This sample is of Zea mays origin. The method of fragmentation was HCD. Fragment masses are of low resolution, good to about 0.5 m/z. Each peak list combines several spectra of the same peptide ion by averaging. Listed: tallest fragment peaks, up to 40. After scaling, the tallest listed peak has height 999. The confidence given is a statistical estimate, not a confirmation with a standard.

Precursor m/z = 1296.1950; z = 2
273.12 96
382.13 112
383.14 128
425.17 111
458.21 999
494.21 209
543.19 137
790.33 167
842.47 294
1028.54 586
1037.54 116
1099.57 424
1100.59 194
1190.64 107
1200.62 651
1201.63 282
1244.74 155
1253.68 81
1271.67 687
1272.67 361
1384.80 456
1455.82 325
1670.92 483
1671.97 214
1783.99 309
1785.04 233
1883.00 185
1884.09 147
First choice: GYFGNGIVLTNALATAGELLSAPVSR
Posterior probability: 0.90
Mods: none | Elemental formula: C116H187N31O36 | Calculated monoisotopic mass: 2590.3755 Da | Bond coverage: 12 of 25 | Residues the ladder does not order: G1-G4, N5-I7, T10-N11, G17-E18, L19-A22, P23-R26
Labelled peaks: 458.21 = y4, 842.47 = y8, 1028.54 = y10, 1099.57 = y11, 1200.62 = y12, 1271.67 = y13, 1384.80 = y14, 1455.82 = y15, 1670.92 = y17, 1783.99 = y18, 1883.00 = y19, 425.17 = b4, 1253.68 = y13-H2O, 790.33 = b8-H2O, 1190.64 = b12-NH3, 1100.59 = y11 iso1, 1201.63 = y12 iso1, 1272.67 = y13 iso1, 1671.97 = y17 iso1, 1785.04 = y18 iso1, 1884.09 = y19 iso1